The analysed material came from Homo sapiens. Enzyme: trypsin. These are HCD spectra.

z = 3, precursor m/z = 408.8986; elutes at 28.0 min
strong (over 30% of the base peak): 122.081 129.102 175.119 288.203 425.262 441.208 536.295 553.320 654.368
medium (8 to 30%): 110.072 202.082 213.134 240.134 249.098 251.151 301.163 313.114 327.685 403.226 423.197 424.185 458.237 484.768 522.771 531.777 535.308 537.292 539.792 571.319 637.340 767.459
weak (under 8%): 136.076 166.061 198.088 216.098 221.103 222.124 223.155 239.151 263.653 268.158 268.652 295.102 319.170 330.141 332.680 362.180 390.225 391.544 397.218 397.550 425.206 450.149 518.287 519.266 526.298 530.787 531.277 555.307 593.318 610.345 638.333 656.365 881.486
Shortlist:
- KQSNLTQHLR, probability 0.99
Molecular formula: C51H89N19O16
Bonds covered: 7 of 9
Residues the ladder does not order: K1-Q2, S3-N4
What each peak is: 175.119 y1; 288.203 y2; 425.262 y3; 213.134 y3^2+; 553.320 y4; 654.368 y5; 327.685 y5^2+; 767.459 y6; 484.768 y8^2+; 458.237 b4; 571.319 b5; 535.308 y4-H2O; 536.295 y4-NH3; 268.652 y4-NH3^2+; 637.340 y5-NH3; 539.792 y9-H2O^2+; 239.151 b2-H2O; 240.134 b2-NH3; 441.208 b4-NH3; 403.226 p-NH3^3+; 198.088 QS-H2O internal; 202.082 SN internal; 216.098 QS internal; 223.155 HL-CO internal; 251.151 HL internal; 330.141 QSN internal; 110.072 imm H